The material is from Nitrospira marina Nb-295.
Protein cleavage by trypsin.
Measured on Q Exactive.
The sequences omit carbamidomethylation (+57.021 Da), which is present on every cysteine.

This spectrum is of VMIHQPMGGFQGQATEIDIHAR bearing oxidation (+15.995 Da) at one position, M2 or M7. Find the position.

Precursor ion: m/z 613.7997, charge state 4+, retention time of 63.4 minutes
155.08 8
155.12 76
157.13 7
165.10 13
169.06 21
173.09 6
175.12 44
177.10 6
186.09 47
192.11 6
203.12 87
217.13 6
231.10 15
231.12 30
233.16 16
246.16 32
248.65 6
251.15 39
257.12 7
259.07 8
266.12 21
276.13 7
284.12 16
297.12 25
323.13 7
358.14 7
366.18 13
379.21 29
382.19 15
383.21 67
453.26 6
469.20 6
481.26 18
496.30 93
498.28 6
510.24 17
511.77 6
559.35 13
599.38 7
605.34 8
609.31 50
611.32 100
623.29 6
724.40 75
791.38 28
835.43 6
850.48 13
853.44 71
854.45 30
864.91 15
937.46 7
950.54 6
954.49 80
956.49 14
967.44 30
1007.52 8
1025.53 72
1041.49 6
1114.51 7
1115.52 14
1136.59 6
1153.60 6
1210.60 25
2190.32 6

The site turns out to be M7: VMIHQPM[+15.9949]GGFQGQATEIDIHAR. It is M7, and not M2, that fits b2 at 231.12, b4 at 481.26 and b5 at 609.31.

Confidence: 99%
Fragment assignments: 175.12 = y1, 246.16 = y2, 383.21 = y3, 192.11 = y3²⁺, 496.30 = y4, 248.65 = y4²⁺, 611.32 = y5, 724.40 = y6, 853.44 = y7, 954.49 = y8, 1025.53 = y9, 1153.60 = y10, 1210.60 = y11, 231.12 = b2, 481.26 = b4, 609.31 = b5, 967.44 = b9, 1114.51 = b10, 835.43 = y7-H2O, 937.46 = y8-NH3, 1007.52 = y9-H2O, 203.12 = a2, 453.26 = a4, 155.08 = int. AT-H2O, 173.09 = int. AT, 186.09 = int. QG, 231.10 = int. TE, 251.15 = int. IH, 257.12 = int. GQA, 266.12 = int. HQ, 276.13 = int. FQ, 379.21 = int. IHQ, 382.19 = int. MIH, 510.24 = int. MIHQ